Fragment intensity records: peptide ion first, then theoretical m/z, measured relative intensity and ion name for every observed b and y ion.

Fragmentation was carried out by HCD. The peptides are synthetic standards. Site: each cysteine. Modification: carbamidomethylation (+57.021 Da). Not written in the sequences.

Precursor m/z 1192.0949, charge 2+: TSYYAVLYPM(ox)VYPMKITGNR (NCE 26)
586.251	24	b5
685.319	30	b6
711.865	9	y12 2+
793.397	9	y13 2+
798.403	48	b7
849.939	13	y14 2+
916.503	15	y8
961.467	31	b8
1079.567	13	y9
1422.723	100	y12
1585.786	29	y13

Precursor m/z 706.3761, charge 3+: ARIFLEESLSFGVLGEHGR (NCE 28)
175.119	16	y1
232.140	10	y2
278.135	6	y5 2+
334.677	28	y6 2+
369.199	10	y3
384.212	10	y7 2+
412.722	22	y8 2+
473.753	8	b8 2+
486.257	22	y9 2+
498.242	8	y4
529.773	17	y10 2+
555.263	100	y5
573.811	17	b10 2+
586.315	7	y11 2+
629.831	6	y12 2+
668.347	99	y6
675.856	26	b12 2+
694.352	19	y13 2+
730.425	6	b6
767.416	22	y7
824.437	85	y8
859.467	20	b7
946.499	41	b8
971.506	36	y9
1058.538	55	y10
1059.583	43	b9
1146.615	32	b10
1350.705	24	b12

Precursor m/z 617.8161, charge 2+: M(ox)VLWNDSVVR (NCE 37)
175.119	27	y1
247.111	51	b2
274.187	8	y2
360.195	44	b3
373.256	4	y3
460.288	54	y4
575.315	15	y5
689.358	53	y6
875.437	100	y7
988.521	87	y8
1087.589	7	y9

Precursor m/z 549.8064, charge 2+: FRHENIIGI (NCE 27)
132.102	6	y1
189.123	20	y2
285.643	1	b4 2+
302.207	10	y3
304.177	3	b2
342.664	51	b5 2+
399.206	100	b6 2+
415.292	1	y4
441.236	1	b3
455.748	25	b7 2+
484.259	19	b8 2+
529.334	1	y5
570.278	5	b4
684.321	27	b5
795.436	1	y7
797.405	75	b6
910.489	25	b7
967.511	9	b8

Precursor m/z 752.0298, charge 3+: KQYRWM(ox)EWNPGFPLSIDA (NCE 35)
205.082	100	y2
257.161	3	b2
405.198	6	y4
455.224	2	b6 2+
518.282	2	y5
519.745	3	b7 2+
576.325	5	b4
612.785	4	b8 2+
615.335	31	y6
669.806	61	b9 2+
718.332	8	b10 2+
746.843	75	b11 2+
762.403	3	y7
762.405	3	b5
820.377	94	b12 2+
868.904	7	b13 2+
909.440	3	b6
916.477	4	y9
925.446	5	b14 2+
968.962	3	b15 2+
1038.483	4	b7
1338.605	11	b9

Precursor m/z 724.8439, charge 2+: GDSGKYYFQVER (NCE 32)
173.056	6	b2
175.119	18	y1
260.088	3	b3
304.162	7	y2
317.109	3	b4
403.230	7	y3
445.204	6	b5
523.733	1	b9 2+
531.289	14	y4
566.793	12	y8 2+
595.304	7	y9 2+
608.267	15	b6
638.820	28	y10 2+
678.357	36	y5
696.333	3	y11 2+
771.331	5	b7
841.420	73	y6
918.399	2	b8
1004.484	100	y7
1046.458	1	b9
1132.579	7	y8
1145.526	1	b10
1189.600	5	y9
1274.569	1	b11
1276.632	3	y10

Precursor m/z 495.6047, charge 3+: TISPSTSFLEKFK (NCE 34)
147.113	29	y1
215.139	80	b2
294.181	36	y2
302.171	14	b3
332.705	6	y5 2+
422.276	34	y3
449.755	5	y7 2+
486.256	7	b5
500.279	11	y8 2+
543.795	22	y9 2+
551.319	38	y4
592.322	87	y10 2+
635.838	100	y11 2+
664.403	48	y5
811.471	30	y6
898.503	42	y7
999.551	39	y8
1086.583	56	y9

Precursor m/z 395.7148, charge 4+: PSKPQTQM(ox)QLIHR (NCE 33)
156.593	8	y2 2+
157.097	6	b3 2+
175.119	49	y1
185.092	6	b2
213.135	5	y3 2+
269.677	1	y4 2+
312.178	81	y2
313.187	18	b3
320.177	3	b6 2+
384.206	23	b7 2+
390.873	1	y9 3+
407.224	2	y6 2+
423.224	3	y10 3+
425.262	100	y3
457.724	15	b8 2+
471.253	1	y7 2+
521.753	7	b9 2+
538.346	28	y4
578.295	1	b10 2+
585.806	2	y9 2+
634.332	8	y10 2+
634.837	5	b11 2+
639.346	2	b6
666.405	7	y5
767.405	4	b7
813.440	2	y6
914.440	2	b8
1042.546	2	y8

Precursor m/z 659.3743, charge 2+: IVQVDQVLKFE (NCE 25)
148.060	17	y1
213.160	64	b2
295.129	100	y2
341.218	83	b3
382.221	1	y6 2+
423.224	83	y3
439.735	1	y7 2+
440.287	17	b4
489.269	1	y8 2+
512.313	11	b9 2+
536.308	36	y4
553.298	48	y9 2+
555.314	17	b5
585.848	5	b10 2+
602.832	10	y10 2+
635.376	14	y5
683.372	19	b6
763.435	11	y6
782.441	38	b7
878.462	44	y7
895.525	38	b8
977.530	40	y8
1023.620	11	b9
1105.589	51	y9
1170.688	5	b10
1204.657	7	y10